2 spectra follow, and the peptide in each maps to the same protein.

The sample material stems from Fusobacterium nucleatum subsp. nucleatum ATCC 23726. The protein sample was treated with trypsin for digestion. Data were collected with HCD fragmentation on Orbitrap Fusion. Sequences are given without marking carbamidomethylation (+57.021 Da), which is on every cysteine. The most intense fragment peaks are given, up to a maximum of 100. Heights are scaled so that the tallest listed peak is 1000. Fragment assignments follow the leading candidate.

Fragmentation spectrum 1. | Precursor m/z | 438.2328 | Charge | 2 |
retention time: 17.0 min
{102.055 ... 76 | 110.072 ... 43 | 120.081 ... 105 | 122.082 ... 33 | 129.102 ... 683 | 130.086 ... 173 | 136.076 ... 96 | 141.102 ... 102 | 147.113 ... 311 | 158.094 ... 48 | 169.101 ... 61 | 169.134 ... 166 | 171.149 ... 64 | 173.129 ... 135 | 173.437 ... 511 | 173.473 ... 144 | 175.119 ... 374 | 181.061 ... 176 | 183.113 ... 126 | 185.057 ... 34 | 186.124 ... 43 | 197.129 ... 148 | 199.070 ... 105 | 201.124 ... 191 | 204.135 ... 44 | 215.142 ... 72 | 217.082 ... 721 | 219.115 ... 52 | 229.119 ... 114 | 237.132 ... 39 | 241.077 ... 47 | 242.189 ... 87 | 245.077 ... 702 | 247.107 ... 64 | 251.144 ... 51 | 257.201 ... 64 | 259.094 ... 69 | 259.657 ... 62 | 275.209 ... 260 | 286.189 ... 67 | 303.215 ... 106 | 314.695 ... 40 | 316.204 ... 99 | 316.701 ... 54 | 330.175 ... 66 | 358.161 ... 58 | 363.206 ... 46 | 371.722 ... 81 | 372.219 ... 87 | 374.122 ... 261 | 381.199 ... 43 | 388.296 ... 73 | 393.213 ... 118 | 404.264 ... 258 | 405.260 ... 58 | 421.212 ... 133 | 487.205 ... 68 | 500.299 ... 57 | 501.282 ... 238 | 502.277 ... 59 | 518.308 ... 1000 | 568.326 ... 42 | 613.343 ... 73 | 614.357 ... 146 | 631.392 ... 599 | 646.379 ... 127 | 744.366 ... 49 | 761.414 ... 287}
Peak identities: 518.308: y4, 217.082: a2, 245.077: b2, 631.392: y5, 175.119: y1, 404.264: y3, 501.282: y4-NH3, 303.215: y2, 316.204: y5²⁺, 102.055: E immonium, 286.189: y2-NH3, 259.657: y4²⁺, 358.161: b3, 500.299: y4-H2O, 251.144: y4-NH3²⁺, 158.094: y1-NH3
Putative peptide: DEINTKR
Confidence: 0.98

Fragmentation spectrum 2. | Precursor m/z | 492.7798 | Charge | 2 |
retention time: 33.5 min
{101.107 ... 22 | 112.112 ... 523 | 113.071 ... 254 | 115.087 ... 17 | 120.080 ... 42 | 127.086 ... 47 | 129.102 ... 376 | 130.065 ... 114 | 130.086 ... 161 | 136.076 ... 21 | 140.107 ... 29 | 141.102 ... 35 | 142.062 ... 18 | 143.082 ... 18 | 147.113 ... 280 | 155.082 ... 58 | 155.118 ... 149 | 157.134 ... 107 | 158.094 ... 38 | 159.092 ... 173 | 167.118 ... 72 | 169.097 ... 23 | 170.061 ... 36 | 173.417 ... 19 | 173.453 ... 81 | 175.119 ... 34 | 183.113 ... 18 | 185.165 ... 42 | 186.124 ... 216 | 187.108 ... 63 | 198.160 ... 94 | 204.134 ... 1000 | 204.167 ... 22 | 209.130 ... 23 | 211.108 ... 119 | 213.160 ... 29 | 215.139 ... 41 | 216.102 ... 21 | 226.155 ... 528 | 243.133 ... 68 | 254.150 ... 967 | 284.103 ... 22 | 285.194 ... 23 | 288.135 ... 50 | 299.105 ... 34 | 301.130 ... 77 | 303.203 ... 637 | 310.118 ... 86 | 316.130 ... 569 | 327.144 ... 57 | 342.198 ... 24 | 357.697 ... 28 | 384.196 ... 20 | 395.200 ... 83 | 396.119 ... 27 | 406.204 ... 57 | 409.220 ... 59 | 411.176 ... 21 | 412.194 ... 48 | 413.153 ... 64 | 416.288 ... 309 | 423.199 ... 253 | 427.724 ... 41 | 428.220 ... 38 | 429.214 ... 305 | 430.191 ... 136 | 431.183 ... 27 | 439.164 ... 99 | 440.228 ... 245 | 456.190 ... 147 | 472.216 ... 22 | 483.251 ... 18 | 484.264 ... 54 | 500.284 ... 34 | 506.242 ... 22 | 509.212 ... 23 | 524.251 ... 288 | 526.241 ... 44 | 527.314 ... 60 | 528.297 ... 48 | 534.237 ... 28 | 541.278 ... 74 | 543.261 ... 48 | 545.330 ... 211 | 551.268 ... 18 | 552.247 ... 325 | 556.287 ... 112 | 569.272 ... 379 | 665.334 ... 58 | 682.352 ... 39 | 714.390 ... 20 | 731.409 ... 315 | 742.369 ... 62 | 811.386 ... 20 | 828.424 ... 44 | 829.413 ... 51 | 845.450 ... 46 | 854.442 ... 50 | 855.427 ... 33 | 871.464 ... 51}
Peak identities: 204.134: y2, 254.150: b2, 303.203: y3, 316.130: WE internal, 226.155: a2, 112.112: a1, 569.272: b4, 129.102: y1-H2O, 552.247: b4-NH3, 731.409: y6, 416.288: y4, 429.214: WEI internal, 147.113: y1, 423.199: b3-NH3, 440.228: b3, 186.124: y2-H2O, 545.330: y5, 159.092: W immonium, 130.086: y1-NH3, 301.130: NW internal, 541.278: a4, 243.133: EI internal, 187.108: y2-NH3, 527.314: y5-H2O, 665.334: b5-NH3, 484.264: parent-NH3²⁺, 288.135: WE-CO internal, 528.297: y5-NH3, 845.450: y7, 828.424: y7-NH3, 185.165: IV-CO internal, 215.139: EI-CO internal, 682.352: b5, 213.160: IV internal, 140.107: b1, 357.697: y6-NH3²⁺, 285.194: y3-H2O, 101.107: K immonium, 714.390: y6-NH3, 551.268: b4-H2O
Putative peptide: [Delta:H(2)C(2)]-INWEIVGK
Confidence: 0.90

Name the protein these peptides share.
YARHG domain-containing protein (HMPREF0397_1238, D5RDF3).

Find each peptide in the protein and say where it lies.
INWEIVGK (224-231), DEINTKR (387-393).

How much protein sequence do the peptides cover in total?
15 of 395 residues covered (4%).